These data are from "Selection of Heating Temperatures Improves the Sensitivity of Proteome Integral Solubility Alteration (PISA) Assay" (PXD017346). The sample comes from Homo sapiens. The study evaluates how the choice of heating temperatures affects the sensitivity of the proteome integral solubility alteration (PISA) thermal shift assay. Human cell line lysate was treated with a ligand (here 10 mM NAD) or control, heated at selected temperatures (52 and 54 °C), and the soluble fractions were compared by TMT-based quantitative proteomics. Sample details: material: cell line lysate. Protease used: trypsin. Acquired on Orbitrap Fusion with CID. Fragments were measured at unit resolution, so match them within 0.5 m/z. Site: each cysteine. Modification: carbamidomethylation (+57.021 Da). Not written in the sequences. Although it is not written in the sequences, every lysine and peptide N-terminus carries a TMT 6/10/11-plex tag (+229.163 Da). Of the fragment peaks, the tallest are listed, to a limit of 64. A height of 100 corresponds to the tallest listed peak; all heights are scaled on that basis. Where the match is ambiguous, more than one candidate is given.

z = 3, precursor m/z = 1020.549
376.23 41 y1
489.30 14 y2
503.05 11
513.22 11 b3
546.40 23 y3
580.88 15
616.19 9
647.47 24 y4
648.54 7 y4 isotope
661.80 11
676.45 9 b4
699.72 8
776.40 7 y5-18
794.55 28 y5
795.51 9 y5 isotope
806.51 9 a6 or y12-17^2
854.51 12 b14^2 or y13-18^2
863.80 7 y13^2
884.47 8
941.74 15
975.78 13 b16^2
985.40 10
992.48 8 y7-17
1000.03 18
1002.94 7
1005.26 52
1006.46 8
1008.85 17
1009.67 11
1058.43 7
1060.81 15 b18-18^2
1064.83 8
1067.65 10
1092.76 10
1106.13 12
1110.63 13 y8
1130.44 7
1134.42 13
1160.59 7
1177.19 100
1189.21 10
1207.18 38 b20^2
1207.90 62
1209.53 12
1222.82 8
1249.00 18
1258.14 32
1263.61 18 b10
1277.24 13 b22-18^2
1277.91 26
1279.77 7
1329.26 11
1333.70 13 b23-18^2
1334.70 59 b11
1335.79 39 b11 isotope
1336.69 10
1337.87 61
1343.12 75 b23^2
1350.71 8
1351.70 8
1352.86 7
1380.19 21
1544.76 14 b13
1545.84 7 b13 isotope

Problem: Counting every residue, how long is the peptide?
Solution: 24 residues long.

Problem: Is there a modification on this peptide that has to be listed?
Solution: No, there is none to report.

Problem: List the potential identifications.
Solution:
#1 GIIYGTDGQEAPIYELTSQFTGLK: 99%